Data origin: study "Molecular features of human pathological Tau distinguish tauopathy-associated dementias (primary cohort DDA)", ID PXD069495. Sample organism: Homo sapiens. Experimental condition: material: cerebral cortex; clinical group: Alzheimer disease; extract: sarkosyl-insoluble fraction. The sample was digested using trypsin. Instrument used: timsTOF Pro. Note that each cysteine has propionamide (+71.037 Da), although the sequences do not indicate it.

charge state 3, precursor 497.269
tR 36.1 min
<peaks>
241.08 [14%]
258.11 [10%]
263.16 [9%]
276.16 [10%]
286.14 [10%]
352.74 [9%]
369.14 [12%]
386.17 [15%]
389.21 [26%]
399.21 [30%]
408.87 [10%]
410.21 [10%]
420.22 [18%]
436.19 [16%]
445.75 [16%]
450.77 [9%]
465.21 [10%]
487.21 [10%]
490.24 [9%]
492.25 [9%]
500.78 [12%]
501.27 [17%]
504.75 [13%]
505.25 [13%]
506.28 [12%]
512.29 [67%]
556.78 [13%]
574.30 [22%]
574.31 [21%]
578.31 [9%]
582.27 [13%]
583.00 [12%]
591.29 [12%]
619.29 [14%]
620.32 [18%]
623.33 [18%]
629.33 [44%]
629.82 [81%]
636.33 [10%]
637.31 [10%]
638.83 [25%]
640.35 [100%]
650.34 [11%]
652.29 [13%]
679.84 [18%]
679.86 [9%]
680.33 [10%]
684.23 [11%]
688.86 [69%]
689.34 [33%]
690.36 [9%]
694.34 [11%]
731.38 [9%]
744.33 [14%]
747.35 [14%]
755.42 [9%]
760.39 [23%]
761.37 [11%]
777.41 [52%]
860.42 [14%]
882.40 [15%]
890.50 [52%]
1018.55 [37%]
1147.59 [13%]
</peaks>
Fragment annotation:
* 399.21 = y3
* 512.29 = y4
* 640.35 = y5
* 777.41 = y6
* 389.21 = y6++
* 890.50 = y7
* 445.75 = y7++
* 1018.55 = y8
* 1147.59 = y9
* 574.30 = y9++
* 688.86 = y11++
* 623.33 = y5-NH3
* 760.39 = y6-NH3
* 500.78 = y8-H2O++
* 501.27 = y8-NH3++
* 629.33 = y10-H2O++
* 629.82 = y10-NH3++
* 258.11 = int(QE)
* 487.21 = int(TQEQ)
Rank 1: LTQEQLHQLHSR, probability 99%
Molecular formula: C63H104N22O20; Backbone bonds with an ion: 8 of 11; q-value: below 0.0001; From protein: Dynactin subunit 1 (DCTN1, Q14203); Position in protein: 1264-1275